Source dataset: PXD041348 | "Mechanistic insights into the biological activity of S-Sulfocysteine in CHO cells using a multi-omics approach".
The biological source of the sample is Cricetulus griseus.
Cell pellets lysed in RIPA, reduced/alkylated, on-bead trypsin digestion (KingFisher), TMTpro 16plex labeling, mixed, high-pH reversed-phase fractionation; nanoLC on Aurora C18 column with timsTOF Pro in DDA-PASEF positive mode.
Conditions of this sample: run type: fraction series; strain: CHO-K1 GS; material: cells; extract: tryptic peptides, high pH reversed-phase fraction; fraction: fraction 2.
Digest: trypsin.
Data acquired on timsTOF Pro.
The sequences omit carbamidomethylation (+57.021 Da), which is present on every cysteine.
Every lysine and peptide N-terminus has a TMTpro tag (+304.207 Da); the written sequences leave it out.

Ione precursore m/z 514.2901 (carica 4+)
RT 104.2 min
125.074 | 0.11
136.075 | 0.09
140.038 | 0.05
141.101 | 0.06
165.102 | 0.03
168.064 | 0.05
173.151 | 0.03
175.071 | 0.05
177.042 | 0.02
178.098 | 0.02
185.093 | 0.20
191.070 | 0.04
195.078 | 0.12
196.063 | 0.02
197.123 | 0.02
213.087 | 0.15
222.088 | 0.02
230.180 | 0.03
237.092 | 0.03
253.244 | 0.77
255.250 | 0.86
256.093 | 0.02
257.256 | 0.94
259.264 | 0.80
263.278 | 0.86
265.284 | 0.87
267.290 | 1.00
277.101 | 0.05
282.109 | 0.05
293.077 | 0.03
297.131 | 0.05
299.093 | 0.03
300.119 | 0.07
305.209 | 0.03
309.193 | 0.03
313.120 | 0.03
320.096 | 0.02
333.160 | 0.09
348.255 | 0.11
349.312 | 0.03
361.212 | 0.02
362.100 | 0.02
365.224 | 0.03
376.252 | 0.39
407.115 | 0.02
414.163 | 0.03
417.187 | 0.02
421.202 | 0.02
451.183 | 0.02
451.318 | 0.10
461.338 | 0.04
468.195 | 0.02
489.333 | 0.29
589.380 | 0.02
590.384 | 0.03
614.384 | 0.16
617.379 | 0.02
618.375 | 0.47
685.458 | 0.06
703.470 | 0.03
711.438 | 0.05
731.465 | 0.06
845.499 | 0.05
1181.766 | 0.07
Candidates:
* AIEINPDSAQPYK, probability 99%
Calculated mass: 2053.1341 Da | Mass error: -1.4 ppm | Explained intensity: 19% | Cleavages seen: 8 of 12 | Neutral mass: 2053.131 Da | Residues the ladder does not order: P6-Q10
Explained peaks: b3 = 618.375, b1 = 376.252, b2 = 489.333, y2 = 614.384, a1 = 348.255, y1 = 451.318, imm Y = 136.075, b4 = 731.465, b5 = 845.499, y3 = 711.438, a2 = 461.338, a3 = 590.384, a4 = 703.470